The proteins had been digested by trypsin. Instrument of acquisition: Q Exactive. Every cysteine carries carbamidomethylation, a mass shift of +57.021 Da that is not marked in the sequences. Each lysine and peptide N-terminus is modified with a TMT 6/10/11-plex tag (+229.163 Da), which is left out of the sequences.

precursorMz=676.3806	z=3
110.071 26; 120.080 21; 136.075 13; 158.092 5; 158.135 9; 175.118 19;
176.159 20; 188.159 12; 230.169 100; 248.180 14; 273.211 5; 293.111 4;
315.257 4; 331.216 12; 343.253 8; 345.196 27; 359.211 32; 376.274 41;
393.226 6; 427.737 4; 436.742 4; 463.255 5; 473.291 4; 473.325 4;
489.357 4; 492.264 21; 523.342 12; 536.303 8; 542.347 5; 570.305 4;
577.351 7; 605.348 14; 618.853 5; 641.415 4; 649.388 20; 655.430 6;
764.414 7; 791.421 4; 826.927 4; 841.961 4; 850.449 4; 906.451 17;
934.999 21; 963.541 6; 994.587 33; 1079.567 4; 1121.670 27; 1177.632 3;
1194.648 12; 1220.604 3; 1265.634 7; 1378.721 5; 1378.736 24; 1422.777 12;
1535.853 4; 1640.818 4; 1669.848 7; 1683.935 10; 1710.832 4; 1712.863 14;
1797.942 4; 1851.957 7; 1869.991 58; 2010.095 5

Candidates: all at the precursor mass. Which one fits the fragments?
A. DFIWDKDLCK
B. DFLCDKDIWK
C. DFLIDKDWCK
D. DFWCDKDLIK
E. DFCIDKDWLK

A: DFIWDKDLCK. The counts of b and y ions that match are 15 for A, 7 for B, 9 for C, 6 for D and 6 for E.

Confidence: firm
Marked peaks: 120.08 imm F; 230.17 whole tag; 345.20 b1; 376.27 y1; 492.26 b2; 536.30 y2; 577.35 a3; 605.35 b3; 618.85 y6(2+); 649.39 y3; 764.41 y4; 791.42 b4; 841.96 y9(2+); 906.45 b5; 1121.67 y5; 1378.74 b7; 1422.78 y7; 1535.85 y8